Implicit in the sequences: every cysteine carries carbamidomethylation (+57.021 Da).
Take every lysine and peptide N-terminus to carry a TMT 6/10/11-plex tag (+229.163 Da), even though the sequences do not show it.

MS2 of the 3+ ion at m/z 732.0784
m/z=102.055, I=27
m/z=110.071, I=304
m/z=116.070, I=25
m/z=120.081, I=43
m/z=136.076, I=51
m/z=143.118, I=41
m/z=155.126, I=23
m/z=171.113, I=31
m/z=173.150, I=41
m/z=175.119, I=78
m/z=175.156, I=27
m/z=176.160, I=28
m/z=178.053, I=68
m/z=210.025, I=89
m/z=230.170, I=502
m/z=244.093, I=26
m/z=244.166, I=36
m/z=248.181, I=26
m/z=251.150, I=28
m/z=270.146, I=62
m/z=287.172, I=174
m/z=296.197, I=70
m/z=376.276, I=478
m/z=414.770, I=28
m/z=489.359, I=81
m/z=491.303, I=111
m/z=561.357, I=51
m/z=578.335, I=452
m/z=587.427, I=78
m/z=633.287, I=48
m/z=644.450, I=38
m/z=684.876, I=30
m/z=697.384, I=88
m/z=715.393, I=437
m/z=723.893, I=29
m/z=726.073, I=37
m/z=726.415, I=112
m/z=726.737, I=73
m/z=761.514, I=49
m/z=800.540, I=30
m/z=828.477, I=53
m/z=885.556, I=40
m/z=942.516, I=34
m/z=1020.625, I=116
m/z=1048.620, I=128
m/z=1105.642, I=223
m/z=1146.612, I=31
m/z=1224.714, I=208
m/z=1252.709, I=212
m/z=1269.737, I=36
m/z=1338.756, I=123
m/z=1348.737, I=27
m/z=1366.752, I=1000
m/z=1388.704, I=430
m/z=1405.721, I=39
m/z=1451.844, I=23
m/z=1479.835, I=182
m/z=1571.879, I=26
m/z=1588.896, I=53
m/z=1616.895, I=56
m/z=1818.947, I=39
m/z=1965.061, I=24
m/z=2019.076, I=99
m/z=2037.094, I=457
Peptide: KGPSGYGFNLHSDK (confident, 99%)
Theoretical neutral mass: 2193.2151 Da
Precursor error: -0.8 ppm
Explained intensity: 68%
Bond coverage: 12 of 13
From protein: Na(+)/H(+) exchange regulatory cofactor NHE-RF1 (NHERF1, O14745)
Protein positions: 159-172
Protein's organism: Homo sapiens
Precursor neutral mass: 2193.213 Da
Order not fixed by the main ion series: P3-S4
Interpreted peaks: 1366.752 = b9, 230.170 = tag ion, 376.276 = y1, 578.335 = y3, 715.393 = y4, 110.071 = imm(H), 1105.642 = b7, 1252.709 = b8, 1224.714 = a8, 1479.835 = b10, 1048.620 = b6, 1338.756 = a9, 1020.625 = a6, 491.303 = y2, 697.384 = y4-18, 587.427 = b1, 1616.895 = b11, 1588.896 = a11, 828.477 = y5, 136.076 = imm(Y), 120.081 = imm(F), 885.556 = b5, 1818.947 = b13, 644.450 = b2, 726.073 = prec-18^3+, 942.516 = y6, 1146.612 = y8, 251.150 = internal LH, 414.770 = b4^2+, 1348.737 = b9-18, 1451.844 = a10

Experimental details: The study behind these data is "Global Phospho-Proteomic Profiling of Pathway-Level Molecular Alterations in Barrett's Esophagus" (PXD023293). The sample was prepared from Homo sapiens. Cleaved with trypsin. Mass spectrometer used: Q Exactive HF-X. The software merged each recognised isotope cluster into one peak at charge 1.